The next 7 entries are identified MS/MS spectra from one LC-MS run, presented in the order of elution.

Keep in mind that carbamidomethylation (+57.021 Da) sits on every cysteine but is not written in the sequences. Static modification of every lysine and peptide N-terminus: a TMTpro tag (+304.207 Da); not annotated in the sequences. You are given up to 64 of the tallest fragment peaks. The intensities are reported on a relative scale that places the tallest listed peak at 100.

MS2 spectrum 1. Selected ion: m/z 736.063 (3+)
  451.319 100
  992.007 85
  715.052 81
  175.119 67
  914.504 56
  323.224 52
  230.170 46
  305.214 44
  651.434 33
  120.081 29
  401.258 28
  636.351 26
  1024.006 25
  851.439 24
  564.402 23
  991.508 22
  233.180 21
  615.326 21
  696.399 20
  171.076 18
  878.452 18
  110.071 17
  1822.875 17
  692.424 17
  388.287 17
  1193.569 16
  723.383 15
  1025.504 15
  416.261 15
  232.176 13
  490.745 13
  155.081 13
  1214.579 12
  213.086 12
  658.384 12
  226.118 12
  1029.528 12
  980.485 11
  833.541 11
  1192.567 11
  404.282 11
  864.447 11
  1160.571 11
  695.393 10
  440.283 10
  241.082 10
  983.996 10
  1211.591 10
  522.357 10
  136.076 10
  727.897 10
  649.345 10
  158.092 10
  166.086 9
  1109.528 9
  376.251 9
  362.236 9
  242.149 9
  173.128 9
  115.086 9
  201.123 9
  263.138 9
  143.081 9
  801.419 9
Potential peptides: {"TTESQEETVVM(+15.99)SLK": "near certain"}
Molecular formula: C81[13C]14H162N18[15N]4O34S; Matched intensity: 23%; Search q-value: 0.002; Order taken from the database: T1-E3, T8-M11
What each peak is:
* 305.214 = whole tag
* 451.319 = y1
* 564.402 = y2
* 636.351 = b3
* 651.434 = y3
* 723.383 = b4
* 833.541 = y5-CH4SO
* 851.439 = b5
* 980.485 = b6
* 1109.528 = b7
* 1192.567 = b8-H2O

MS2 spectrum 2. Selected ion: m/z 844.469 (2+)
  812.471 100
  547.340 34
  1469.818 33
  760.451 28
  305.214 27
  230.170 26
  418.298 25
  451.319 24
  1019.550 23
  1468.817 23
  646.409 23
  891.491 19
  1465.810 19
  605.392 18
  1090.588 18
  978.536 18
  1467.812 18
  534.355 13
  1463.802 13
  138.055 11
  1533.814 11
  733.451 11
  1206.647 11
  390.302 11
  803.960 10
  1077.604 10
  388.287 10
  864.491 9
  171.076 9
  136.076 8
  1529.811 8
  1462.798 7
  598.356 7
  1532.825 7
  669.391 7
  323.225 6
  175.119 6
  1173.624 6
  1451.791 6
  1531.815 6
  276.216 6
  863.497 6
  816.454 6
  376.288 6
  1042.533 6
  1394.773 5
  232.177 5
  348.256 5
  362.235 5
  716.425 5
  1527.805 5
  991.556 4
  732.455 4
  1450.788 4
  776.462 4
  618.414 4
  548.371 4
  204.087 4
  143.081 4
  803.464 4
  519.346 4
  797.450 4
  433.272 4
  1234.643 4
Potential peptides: {"LEVNMQAM(+15.99)K": "near certain"}
Molecular formula: C60[13C]14H128N14[15N]4O21S2; Matched intensity: 60%; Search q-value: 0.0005; Order taken from the database: none
What each peak is:
* 305.214 = whole tag
* 390.302 = a1
* 418.298 = b1
* 451.319 = y1
* 519.346 = a2
* 534.355 = y2-CH4SO
* 547.340 = b2
* 598.356 = y2
* 605.392 = y3-CH4SO
* 618.414 = a3
* 646.409 = b3
* 669.391 = y3
* 732.455 = a4
* 733.451 = y4-CH4SO
* 760.451 = b4
* 797.450 = y4
* 812.471 = prec-CH4SO(2+)
* 863.497 = a5
* 864.491 = y5-CH4SO
* 891.491 = b5
* 978.536 = y6-CH4SO
* 991.556 = a6
* 1019.550 = b6
* 1042.533 = y6
* 1077.604 = y7-CH4SO
* 1090.588 = b7
* 1173.624 = b8-CH4SO
* 1206.647 = y8-CH4SO

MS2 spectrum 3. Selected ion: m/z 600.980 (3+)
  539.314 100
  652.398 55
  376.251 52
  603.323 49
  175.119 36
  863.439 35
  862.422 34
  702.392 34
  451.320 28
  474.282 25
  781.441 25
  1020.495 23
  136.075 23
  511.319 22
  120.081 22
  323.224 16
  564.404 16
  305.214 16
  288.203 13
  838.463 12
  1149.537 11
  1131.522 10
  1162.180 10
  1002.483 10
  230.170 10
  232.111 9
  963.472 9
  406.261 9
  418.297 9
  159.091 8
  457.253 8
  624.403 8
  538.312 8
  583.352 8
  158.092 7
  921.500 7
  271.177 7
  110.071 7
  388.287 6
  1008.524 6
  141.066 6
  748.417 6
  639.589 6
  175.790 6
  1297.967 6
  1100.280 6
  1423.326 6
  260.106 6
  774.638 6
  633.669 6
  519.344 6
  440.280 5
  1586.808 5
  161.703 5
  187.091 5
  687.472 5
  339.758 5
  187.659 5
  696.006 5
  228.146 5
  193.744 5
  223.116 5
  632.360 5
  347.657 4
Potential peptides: {"AYLEGTCVEWLR": "near certain"}
Molecular formula: C75[13C]7H126N18[15N]2O23S; Matched intensity: 67%; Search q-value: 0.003; Order taken from the database: none
What each peak is:
* 136.075 = Imm-Y
* 158.092 = y1-NH3
* 159.091 = Imm-W
* 175.119 = y1
* 232.111 = internal CV-CO
* 260.106 = internal CV
* 271.177 = y2-NH3
* 288.203 = y2
* 305.214 = whole tag
* 376.251 = b1
* 457.253 = y3-NH3
* 474.282 = y3
* 511.319 = a2
* 539.314 = b2
* 603.323 = y4
* 624.403 = a3
* 652.398 = b3
* 702.392 = y5
* 781.441 = b4
* 838.463 = b5
* 862.422 = y6
* 921.500 = b6-H2O
* 963.472 = y7
* 1002.483 = y8-H2O
* 1020.495 = y8
* 1131.522 = y9-H2O
* 1149.537 = y9

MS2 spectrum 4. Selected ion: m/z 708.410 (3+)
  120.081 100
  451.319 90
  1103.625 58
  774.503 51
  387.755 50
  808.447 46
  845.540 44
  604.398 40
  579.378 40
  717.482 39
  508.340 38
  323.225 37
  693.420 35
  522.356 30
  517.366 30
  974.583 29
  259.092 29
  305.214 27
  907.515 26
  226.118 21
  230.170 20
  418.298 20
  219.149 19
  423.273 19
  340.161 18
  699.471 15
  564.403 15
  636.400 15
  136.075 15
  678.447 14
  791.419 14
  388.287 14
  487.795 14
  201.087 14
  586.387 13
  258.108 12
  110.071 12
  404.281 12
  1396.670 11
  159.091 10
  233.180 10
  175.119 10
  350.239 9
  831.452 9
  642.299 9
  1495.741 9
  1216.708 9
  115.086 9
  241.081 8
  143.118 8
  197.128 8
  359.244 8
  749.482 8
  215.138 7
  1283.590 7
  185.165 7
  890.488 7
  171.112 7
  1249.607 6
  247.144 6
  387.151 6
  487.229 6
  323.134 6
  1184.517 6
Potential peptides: {"LVSIGAEEIVDGNAK": "near certain"}
Molecular formula: C81[13C]14H161N19[15N]4O30; Matched intensity: 54%; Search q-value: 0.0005; Order taken from the database: none
What each peak is:
* 143.118 = internal IG-CO
* 171.112 = internal IG
* 201.087 = internal AE
* 241.081 = internal EE-H2O
* 258.108 = internal GAE
* 259.092 = internal EE
* 305.214 = whole tag
* 387.151 = internal GAEE
* 418.298 = b1
* 451.319 = y1
* 517.366 = b2
* 522.356 = y2
* 586.387 = b3-H2O
* 604.398 = b3
* 636.400 = y3
* 693.420 = y4
* 699.471 = b4-H2O
* 717.482 = b4
* 774.503 = b5
* 791.419 = y5-NH3
* 808.447 = y5
* 845.540 = b6
* 890.488 = y6-NH3
* 907.515 = y6
* 974.583 = b7
* 1103.625 = b8
* 1216.708 = b9

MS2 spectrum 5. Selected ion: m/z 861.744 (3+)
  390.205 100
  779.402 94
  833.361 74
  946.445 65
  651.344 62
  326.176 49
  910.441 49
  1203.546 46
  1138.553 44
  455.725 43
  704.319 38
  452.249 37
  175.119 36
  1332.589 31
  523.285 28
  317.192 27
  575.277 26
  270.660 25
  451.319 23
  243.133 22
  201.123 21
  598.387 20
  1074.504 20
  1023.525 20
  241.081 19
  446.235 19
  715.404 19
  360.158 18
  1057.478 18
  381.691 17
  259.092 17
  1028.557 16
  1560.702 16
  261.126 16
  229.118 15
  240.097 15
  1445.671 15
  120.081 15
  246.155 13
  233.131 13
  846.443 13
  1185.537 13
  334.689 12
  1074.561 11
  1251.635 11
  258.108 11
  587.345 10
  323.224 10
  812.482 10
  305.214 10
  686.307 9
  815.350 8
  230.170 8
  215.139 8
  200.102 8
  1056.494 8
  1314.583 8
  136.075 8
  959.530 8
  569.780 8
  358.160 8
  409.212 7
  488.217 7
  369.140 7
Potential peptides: {"M(+15.99)AQQMLDLEEQLEEEEAAR": "near certain"}
Molecular formula: C100[13C]7H176N26[15N]2O41S2; Matched intensity: 72%; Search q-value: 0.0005; Order taken from the database: none
What each peak is:
* 175.119 = y1
* 200.102 = internal AQ
* 201.123 = internal LD-CO
* 215.139 = internal LE-CO
* 229.118 = internal LD
* 240.097 = internal EQ-H2O
* 241.081 = internal EE-H2O
* 243.133 = internal LE
* 246.155 = y2
* 258.108 = internal EQ
* 259.092 = internal EE
* 305.214 = whole tag
* 317.192 = y3
* 358.160 = internal DLE
* 360.158 = internal MLD
* 446.235 = y4
* 452.249 = b1
* 488.217 = internal QMLD
* 523.285 = b2
* 575.277 = y5
* 587.345 = b3-CH4SO
* 651.344 = b3
* 686.307 = y6-H2O
* 704.319 = y6
* 715.404 = b4-CH4SO
* 779.402 = b4
* 815.350 = y7-H2O
* 833.361 = y7
* 846.443 = b5-CH4SO
* 910.441 = b5
* 946.445 = y8
* 959.530 = b6-CH4SO
* 1023.525 = b6
* 1056.494 = y9-H2O
* 1057.478 = y9-NH3
* 1074.504 = y9
* 1074.561 = b7-CH4SO
* 1138.553 = b7
* 1185.537 = y10-H2O
* 1203.546 = y10
* 1251.635 = b8
* 1314.583 = y11-H2O
* 1332.589 = y11
* 1445.671 = y12
* 1560.702 = y13

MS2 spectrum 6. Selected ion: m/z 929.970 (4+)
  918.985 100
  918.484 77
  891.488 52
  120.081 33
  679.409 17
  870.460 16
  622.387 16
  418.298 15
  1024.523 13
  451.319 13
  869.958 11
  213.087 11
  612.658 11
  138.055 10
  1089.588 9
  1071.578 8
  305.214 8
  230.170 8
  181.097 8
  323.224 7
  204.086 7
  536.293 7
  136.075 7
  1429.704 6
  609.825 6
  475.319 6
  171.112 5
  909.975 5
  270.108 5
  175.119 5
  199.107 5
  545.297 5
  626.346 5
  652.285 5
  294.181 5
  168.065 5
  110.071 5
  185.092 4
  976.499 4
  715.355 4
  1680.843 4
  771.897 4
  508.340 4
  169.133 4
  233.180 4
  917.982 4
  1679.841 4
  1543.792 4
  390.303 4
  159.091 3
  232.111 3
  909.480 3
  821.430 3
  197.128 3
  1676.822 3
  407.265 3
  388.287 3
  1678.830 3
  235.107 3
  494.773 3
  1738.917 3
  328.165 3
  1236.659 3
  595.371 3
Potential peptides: {"IGFGPDPTFSSCVPDPPVISEEKGPCYR": "near certain"}
Molecular formula: C154[13C]14H256N36[15N]4O50S2; Matched intensity: 80%; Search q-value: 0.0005; Order taken from the database: P5-D6, P7-T8, S10-V13, P14-D15, S20-K23, G24-Y27
What each peak is:
* 120.081 = Imm-F
* 136.075 = Imm-Y
* 169.133 = internal VP-CO
* 171.112 = internal PT-CO
* 175.119 = y1
* 181.097 = internal PT-H2O
* 185.092 = internal PD-CO
* 197.128 = internal VP
* 199.107 = internal PT
* 213.087 = internal PD
* 235.107 = internal FS
* 270.108 = internal GPD
* 294.181 = internal PPV
* 305.214 = whole tag
* 390.303 = a1
* 407.265 = internal PPVI
* 418.298 = b1
* 475.319 = b2
* 612.658 = y13(3+)
* 622.387 = b3
* 652.285 = y5
* 679.409 = b4
* 715.355 = y9(2+)
* 771.897 = y10(2+)
* 821.430 = y11(2+)
* 869.958 = y12(2+)
* 870.460 = y12(2+) 13C
* 891.488 = b6
* 909.480 = y13-H2O(2+)
* 909.975 = y13-NH3(2+)
* 918.484 = y13(2+)
* 918.985 = y13(2+) 13C
* 1024.523 = y15(2+)
* 1071.578 = b8-H2O
* 1089.588 = b8
* 1236.659 = b9
* 1429.704 = y9
* 1738.917 = y12

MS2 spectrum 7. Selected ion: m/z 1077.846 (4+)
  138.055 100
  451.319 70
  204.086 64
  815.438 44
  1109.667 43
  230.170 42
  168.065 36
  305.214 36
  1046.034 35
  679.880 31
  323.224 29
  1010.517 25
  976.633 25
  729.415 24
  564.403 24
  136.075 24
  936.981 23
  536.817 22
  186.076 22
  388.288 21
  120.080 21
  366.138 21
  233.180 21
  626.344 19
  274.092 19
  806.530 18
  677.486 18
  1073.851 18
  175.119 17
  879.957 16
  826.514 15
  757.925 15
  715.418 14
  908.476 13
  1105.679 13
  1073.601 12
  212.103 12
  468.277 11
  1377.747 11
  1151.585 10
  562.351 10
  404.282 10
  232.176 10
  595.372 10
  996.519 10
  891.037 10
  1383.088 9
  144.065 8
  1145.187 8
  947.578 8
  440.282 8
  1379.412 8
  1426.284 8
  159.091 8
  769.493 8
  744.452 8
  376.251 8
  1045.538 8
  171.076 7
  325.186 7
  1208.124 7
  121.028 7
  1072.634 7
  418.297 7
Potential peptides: {"YGKDATNVGDEGGFAPNILENKEGLELLK": "near certain"}
Molecular formula: C168[13C]28H315N39[15N]8O59; Matched intensity: 56%; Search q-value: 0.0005; Order taken from the database: G2-D4, A5-N7, P16-N17, G24-L25
What each peak is:
* 120.080 = Imm-F
* 136.075 = Imm-Y
* 212.103 = internal PN
* 305.214 = whole tag
* 325.186 = internal PNI
* 440.282 = a1
* 451.319 = y1
* 468.277 = b1
* 536.817 = b4(2+)
* 562.351 = internal KE
* 564.403 = y2
* 677.486 = y3
* 679.880 = b7(2+)
* 729.415 = b8(2+)
* 757.925 = b9(2+)
* 769.493 = y8(2+)
* 806.530 = y4
* 815.438 = b10(2+)
* 826.514 = y9(2+)
* 879.957 = b11(2+)
* 891.037 = y10(2+)
* 908.476 = b12(2+)
* 936.981 = b13(2+)
* 947.578 = y11(2+)
* 976.633 = y6
* 1010.517 = b14(2+)
* 1046.034 = b15(2+)
* 1072.634 = b4
* 1073.601 = prec-NH3(4+)
* 1073.851 = prec-NH3(4+) 13C
* 1105.679 = y7
* 1109.667 = y14(2+)
* 1145.187 = y15(2+)
* 1151.585 = b17(2+)
* 1208.124 = b18(2+)
* 1426.284 = y21(2+)

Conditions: Organism: Homo sapiens. Digestion protease: trypsin. The fragmentation method was HCD, and the measurements were made on Orbitrap Exploris 480.